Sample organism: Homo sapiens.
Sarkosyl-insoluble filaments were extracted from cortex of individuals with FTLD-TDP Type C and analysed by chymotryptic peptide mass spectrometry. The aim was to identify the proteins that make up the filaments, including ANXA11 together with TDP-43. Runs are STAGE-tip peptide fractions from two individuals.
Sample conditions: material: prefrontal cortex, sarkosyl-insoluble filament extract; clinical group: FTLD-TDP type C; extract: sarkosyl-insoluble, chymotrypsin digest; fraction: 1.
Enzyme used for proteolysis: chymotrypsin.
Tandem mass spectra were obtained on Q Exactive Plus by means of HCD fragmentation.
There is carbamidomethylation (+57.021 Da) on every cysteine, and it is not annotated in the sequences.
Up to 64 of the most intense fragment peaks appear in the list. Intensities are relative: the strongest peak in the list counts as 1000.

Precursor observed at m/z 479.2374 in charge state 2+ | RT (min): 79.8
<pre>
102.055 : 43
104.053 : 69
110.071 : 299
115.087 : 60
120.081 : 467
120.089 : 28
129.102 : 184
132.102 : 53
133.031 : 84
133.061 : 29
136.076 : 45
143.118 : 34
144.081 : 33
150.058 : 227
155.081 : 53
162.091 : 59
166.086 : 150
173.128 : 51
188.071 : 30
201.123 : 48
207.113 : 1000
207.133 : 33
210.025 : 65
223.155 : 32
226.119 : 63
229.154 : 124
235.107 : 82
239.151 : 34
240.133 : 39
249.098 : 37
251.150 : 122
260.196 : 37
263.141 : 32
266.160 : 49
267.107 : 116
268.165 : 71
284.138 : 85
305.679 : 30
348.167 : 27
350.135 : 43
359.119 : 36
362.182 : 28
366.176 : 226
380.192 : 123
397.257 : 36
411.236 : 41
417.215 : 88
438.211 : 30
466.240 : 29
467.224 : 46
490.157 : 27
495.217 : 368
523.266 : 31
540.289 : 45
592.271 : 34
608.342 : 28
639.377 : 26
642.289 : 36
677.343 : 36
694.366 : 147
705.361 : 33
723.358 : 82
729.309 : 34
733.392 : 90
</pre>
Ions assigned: y1 = 132.10, y2 = 229.15, y5 = 608.34, y6 = 723.36, y6^2 = 362.18, b2 = 235.11, b3 = 350.14, b6 = 729.31, y6-H2O = 705.36, a2 = 207.11, int(DLH) = 366.18, int(LHE) = 380.19, int(DLHE) = 495.22, immonium E = 102.06, immonium H = 110.07, immonium F = 120.08
Possible sequences: {"SFDLHEPL": "65%"}